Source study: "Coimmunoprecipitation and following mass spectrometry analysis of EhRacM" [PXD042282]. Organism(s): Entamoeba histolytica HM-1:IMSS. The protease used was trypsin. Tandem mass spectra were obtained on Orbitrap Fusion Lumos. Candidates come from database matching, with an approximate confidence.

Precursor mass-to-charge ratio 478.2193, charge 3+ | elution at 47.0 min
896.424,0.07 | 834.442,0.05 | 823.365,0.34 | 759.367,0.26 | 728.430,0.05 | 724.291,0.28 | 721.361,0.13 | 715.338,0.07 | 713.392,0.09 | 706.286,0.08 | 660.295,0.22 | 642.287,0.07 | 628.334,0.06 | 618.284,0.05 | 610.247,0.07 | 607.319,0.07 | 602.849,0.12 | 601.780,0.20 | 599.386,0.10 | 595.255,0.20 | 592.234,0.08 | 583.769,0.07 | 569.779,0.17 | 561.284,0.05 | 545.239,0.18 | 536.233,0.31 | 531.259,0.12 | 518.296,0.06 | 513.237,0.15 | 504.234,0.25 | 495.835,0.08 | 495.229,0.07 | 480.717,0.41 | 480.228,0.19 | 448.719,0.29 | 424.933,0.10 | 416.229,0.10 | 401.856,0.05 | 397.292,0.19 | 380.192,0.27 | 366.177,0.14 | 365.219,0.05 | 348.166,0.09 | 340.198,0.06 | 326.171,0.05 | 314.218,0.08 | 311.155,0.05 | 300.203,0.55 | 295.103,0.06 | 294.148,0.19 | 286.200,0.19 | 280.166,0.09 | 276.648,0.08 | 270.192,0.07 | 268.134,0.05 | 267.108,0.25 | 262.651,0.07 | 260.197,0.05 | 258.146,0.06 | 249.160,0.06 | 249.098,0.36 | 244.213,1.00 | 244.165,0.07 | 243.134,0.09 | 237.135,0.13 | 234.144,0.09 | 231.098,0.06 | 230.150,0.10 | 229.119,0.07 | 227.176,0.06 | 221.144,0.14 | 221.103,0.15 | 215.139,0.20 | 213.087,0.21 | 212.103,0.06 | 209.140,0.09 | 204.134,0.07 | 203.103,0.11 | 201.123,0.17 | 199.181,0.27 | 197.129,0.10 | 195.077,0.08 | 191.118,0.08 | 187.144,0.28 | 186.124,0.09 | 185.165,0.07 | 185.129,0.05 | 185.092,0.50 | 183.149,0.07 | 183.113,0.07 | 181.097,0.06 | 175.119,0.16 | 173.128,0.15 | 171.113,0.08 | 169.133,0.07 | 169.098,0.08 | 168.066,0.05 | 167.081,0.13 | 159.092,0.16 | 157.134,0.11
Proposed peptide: ETLEHVEDWM(+15.99)K
P(correct): 0.99
PTMs: oxidation on M10 | Protein match: Rab family GTPase (EHI_024680, A0A8U0WPH8) | Position in protein: 91-101 | Species: Entamoeba histolytica | Observed mass: 1431.636 Da
Peak identities: {"159.092": "imm(W)", "203.103": "a2+", "213.087": "b2-H2O+", "230.150": "y2-CH4SO+", "231.098": "b2+", "294.148": "y2+", "326.171": "b3-H2O+", "348.166": "internal-EHV-H2O", "366.177": "internal-EHV", "380.192": "internal-LEH", "416.229": "y3-CH4SO+", "448.719": "y7-CH4SO++", "480.228": "y3+", "480.717": "y7++", "513.237": "y8-CH4SO++", "531.259": "y4-CH4SO+", "536.233": "y8-H2O++", "545.239": "y8++", "569.779": "y9-CH4SO++", "595.255": "y4+", "601.780": "y9++", "660.295": "y5-CH4SO+", "706.286": "y5-H2O+", "724.291": "y5+", "759.367": "y6-CH4SO+", "823.365": "y6+", "896.424": "y7-CH4SO+"}